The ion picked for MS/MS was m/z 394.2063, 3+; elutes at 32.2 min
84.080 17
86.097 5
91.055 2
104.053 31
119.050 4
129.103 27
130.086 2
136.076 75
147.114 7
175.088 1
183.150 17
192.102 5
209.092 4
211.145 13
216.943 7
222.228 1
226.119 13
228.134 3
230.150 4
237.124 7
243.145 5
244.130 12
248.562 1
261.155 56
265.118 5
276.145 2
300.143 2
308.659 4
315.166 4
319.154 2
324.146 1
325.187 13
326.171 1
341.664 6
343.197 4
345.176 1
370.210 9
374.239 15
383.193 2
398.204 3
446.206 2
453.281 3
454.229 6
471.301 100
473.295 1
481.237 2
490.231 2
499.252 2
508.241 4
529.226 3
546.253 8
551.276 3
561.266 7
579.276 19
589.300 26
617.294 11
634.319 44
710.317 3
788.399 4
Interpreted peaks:
147.114  y(1)
261.155  y(2)
374.239  y(3)
788.399  y(7)
265.118  b(2)
508.241  b(4)
579.276  b(5)
710.317  b(6)
129.103  y(1)-H2O
130.086  y(1)-NH3
243.145  y(2)-H2O
244.130  y(2)-NH3
453.281  y(4)-H2O
490.231  b(4)-H2O
561.266  b(5)-H2O
237.124  a(2)
183.150  PI-CO internal
211.145  PI internal
228.134  IN internal
230.150  TK internal
315.166  KDA internal
325.187  PIN internal
345.176  TKD internal
446.206  KDAM internal
84.080  imm K-NH3
86.097  imm L/I
104.053  imm M
136.076  imm Y
Top hit: YTKDAMPINK (99%)
Modified residues: none
Molecular formula: C52H85N13O16S
Precursor mass error: +1.1 ppm
Matched intensity: 56%
Bond coverage: 8 of 9
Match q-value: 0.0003
Protein: ATP-dependent zinc metalloprotease YME1L1 (YME1L1, Q96TA2)
Location: 609-618

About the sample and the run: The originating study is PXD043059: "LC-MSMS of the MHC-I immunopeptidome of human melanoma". The origin of the sample is Homo sapiens. Conditions of this sample: extract: MHC class I immunoprecipitated peptides. No enzymatic digestion preceded the measurement of these peptides. MS/MS acquired on orbitrap.